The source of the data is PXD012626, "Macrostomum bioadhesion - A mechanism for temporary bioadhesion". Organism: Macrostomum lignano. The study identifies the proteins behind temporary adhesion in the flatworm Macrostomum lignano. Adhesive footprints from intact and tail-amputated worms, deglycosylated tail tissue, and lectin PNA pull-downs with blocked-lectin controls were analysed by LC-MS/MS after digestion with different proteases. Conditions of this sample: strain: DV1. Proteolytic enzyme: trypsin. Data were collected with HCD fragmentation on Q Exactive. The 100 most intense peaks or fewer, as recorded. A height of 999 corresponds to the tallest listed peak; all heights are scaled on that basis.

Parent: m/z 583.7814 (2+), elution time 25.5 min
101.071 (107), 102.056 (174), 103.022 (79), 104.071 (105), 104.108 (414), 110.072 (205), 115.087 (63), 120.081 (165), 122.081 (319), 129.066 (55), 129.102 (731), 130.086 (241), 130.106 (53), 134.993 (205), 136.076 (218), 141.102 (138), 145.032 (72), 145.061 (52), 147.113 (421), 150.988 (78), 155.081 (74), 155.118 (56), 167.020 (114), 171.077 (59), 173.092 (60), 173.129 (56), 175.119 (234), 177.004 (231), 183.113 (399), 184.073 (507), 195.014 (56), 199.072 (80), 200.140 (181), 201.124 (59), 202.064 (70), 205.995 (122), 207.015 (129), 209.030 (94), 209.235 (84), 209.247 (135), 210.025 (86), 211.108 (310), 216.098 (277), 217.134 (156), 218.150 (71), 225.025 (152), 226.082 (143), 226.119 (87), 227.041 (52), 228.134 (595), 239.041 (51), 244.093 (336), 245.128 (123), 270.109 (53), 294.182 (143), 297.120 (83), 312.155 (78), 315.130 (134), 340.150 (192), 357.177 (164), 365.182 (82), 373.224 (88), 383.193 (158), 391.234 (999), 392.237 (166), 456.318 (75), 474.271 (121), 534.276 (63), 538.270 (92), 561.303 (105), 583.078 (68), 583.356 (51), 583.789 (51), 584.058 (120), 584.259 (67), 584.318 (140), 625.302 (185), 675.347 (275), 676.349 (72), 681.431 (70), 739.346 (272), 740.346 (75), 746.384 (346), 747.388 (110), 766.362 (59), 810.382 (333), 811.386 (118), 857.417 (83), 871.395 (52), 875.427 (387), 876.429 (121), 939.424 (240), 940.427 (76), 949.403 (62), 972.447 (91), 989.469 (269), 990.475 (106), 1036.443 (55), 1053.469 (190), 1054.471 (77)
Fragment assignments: 147.113 (y1), 294.182 (y2), 391.234 (y3), 538.270 (y4), 625.302 (y5), 739.346 (y6), 810.382 (y7), 939.424 (y8), 1053.469 (y9), 228.134 (b2), 357.177 (b3), 129.102 (y1-H2O), 130.086 (y1-NH3), 373.224 (y3-H2O), 474.271 (y4-CH4SO), 561.303 (y5-CH4SO), 675.347 (y6-CH4SO), 746.384 (y7-CH4SO), 875.427 (y8-CH4SO), 989.469 (y9-CH4SO), 1036.443 (y9-NH3), 211.108 (b2-NH3), 340.150 (b3-NH3), 200.140 (a2), 297.120 (int. NEA-H2O), 315.130 (int. NEA), 102.056 (imm E), 120.081 (imm F), 130.106 (y1-H2O M+1), 392.237 (y3 M+1), 676.349 (y6-CH4SO M+1), 740.346 (y6 M+1), 747.388 (y7-CH4SO M+1), 811.386 (y7 M+1), 876.429 (y8-CH4SO M+1), 940.427 (y8 M+1), 990.475 (y9-CH4SO M+1), 1054.471 (y9 M+1)
Likeliest peptide: INEANSM[Oxidation]PFK
Chance of being right: 0.99
Mods: oxidation on M7 | Molecular formula: C50H79N13O17S | Monoisotopic mass: 1165.5438 Da | Explained intensity: 52% | Bond coverage: 9 of 9 | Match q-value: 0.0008 | Measured neutral mass: 1165.548 Da | Residues whose order the peaks leave open: none